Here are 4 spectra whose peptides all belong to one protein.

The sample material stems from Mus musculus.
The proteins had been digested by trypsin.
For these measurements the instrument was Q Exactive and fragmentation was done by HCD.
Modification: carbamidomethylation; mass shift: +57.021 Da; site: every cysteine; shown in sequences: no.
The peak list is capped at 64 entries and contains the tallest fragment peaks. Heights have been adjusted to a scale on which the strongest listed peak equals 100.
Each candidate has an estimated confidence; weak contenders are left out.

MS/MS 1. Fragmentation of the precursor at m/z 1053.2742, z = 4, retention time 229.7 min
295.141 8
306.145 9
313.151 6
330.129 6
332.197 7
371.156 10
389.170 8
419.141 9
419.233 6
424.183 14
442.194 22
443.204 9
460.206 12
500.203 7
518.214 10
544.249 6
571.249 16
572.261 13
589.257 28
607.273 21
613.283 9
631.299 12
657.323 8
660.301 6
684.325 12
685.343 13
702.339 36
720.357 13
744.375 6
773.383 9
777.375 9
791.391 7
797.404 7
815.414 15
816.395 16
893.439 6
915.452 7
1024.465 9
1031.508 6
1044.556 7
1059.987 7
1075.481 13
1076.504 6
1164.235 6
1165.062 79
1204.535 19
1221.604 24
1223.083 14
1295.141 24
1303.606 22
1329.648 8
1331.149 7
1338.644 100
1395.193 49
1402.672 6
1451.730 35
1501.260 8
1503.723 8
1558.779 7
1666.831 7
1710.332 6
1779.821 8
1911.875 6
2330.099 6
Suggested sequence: ATESAFIASTDDVLISFLPLAHMFETVVECVMLCHGAK, probability 90%
Ions assigned:
y_23^2 1338.644
y_20^2 1165.062
y_24^2 1395.193
b_7-18 702.339
y_25^2 1451.730
b_6-18 589.257
y_21^2 1221.604
y_22^2 1295.141
b_5-18 442.194
y_11 1303.606
b_6 607.273
y_10 1204.535
y_7 816.395
y_6 685.343
y_5 572.261
y_9 1075.481
b_7 720.357
b_5 460.206
b_4-18 371.156
b_8-18 773.383
y_17^2 1024.465
int SAF 306.145
int STDD 419.141
y_15 1779.821
y_23-18^2 1329.648
y_26^2 1501.260
b_4 389.170
y_13 1503.723
y_29^2 1666.831
y_8 915.452
b_8 791.391
y_18^2 1059.987
y_27^2 1558.779
int AFI 332.197
int SAFI 419.233
y_30^2 1710.332
y_12 1402.672
b_11-18 1076.504
y_31^3 1164.235
int DDV 330.129

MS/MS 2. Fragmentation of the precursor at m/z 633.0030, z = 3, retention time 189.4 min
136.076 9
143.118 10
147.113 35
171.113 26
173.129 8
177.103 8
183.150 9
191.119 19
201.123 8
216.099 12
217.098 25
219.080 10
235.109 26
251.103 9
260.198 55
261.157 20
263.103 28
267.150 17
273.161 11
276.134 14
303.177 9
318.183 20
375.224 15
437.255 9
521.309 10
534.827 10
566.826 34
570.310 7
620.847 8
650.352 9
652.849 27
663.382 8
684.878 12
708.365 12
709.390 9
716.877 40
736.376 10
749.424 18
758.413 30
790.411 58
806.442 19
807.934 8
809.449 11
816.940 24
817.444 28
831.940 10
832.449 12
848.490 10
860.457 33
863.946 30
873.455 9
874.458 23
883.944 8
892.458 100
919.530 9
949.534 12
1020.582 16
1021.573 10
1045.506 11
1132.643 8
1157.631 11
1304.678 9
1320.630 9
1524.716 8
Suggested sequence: IGFFQGDIRLLM[Oxidation]DDLK, probability 99%
Ions assigned:
y_15^2 892.458
y_13^2 790.411
y_2 260.198
y_12^2 716.877
y_1 147.113
y_9^2 566.826
y_15-64^2 860.457
y_13-64^2 758.413
y_14^2 863.946
y_11^2 652.849
b_2 171.113
b_3 318.183
y_3 375.224
int FQ 276.134
y_12-17^2 708.365
y_12-64^2 684.878
a_2 143.118
y_9-64^2 534.827
y_11 1304.678
y_9 1132.643
y_15-17^2 883.944
y_11-64^2 620.847
Probable co-eluting peptide: FDSQLFHTIGVEFLNK (3+, m/z 632.33): y_2 261.157, b_2 263.103, y_4 521.309, y_5 650.352, y_6 749.424, y_7 806.442, y_8 919.530, y_10 1157.631

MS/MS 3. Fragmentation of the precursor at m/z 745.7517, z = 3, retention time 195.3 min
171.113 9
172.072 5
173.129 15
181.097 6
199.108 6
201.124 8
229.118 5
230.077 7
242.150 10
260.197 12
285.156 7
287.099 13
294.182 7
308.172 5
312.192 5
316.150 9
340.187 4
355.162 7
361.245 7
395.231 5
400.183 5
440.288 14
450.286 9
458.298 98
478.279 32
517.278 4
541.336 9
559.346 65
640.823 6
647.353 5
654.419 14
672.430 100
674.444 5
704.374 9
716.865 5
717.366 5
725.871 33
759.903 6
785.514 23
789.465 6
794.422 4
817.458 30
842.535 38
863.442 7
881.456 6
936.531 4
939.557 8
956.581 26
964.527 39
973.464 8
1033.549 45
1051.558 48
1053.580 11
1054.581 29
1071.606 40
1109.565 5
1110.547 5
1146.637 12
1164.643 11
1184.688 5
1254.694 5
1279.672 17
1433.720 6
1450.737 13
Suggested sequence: GIAVHPELFSIDNGLLTPTLK, probability 99%
Ions assigned:
y_6 672.430
y_4 458.298
y_5 559.346
b_10 1051.558
b_10-18 1033.549
y_10 1071.606
b_9 964.527
y_8 842.535
b_14^2 725.871
b_5 478.279
b_8 817.458
y_10-17 1054.581
y_9 956.581
y_7 785.514
b_12 1279.672
int SI-28 173.129
y_6-18 654.419
y_4-18 440.288
b_14 1450.737
int DNG 287.099
b_11-18 1146.637
y_2 260.197
b_11 1164.643
b_3 242.150
b_7 704.374
y_5-18 541.336
a_5 450.286
b_2 171.113
int SID 316.150
y_9-17 939.557
int SI 201.124
int LTP-18 294.182
y_3 361.245
int DN 230.077
int NGL 285.156
int TP 199.108
b_14-17 1433.720
int TP-18 181.097
a_8 789.465
b_14-18^2 M+1 717.366
int LTP 312.192
int AVH 308.172
int IDNG 400.183
int ID 229.118
int NG 172.072
b_14-18^2 716.865
y_12-17 1254.694
y_11 1184.688
a_9 936.531
int PEL 340.187
b_10-18^2 517.278

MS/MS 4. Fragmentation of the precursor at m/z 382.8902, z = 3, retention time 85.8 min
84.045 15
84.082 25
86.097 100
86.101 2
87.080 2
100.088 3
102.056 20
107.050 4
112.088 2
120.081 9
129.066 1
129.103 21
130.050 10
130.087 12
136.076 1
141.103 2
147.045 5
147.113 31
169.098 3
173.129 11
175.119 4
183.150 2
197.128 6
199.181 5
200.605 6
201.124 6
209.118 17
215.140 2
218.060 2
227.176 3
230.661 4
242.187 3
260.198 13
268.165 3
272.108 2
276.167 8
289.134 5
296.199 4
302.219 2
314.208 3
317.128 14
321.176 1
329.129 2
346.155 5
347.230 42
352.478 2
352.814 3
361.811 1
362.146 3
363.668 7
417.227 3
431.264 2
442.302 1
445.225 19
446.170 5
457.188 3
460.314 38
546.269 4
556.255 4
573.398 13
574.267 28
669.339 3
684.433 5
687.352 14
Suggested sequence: KCGVEIISLK, probability 99%
Ions assigned:
Imm-L/I 86.097
y_3 347.230
y_4 460.314
y_1 147.113
b_5 574.267
Imm-K-17 84.082
y_1-18 129.103
Imm-E 102.056
b_4 445.225
Imm-E-18 84.045
int CGV 317.128
b_6 687.352
y_5 573.398
y_2 260.198
y_1-17 130.087
int IS-28 173.129
int IS 201.124
b_2 289.134
int CGVE 446.170
int II-28 199.181
b_3 346.155
y_6-18 684.433
y_4^2 230.661
a_5 546.269
int IIS-18 296.199
b_5-18 556.255
int II 227.176
a_4 417.227
int IIS 314.208
y_2-18 242.187
b_6-18 669.339
b_3-17 329.129
b_2-17 272.108
int CG 218.060
y_4-18 442.302

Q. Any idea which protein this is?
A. Long-chain-fatty-acid--CoA ligase 1 (Acsl1, P41216).

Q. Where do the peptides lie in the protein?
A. KCGVEIISLK (241-250), ATESAFIASTDDVLISFLPLAHMFETVVECVMLCHGAK (304-341), IGFFQGDIRLLMDDLK (342-357), GIAVHPELFSIDNGLLTPTLK (656-676).

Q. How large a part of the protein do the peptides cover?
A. Sequence coverage is 12% (85 of 699 residues).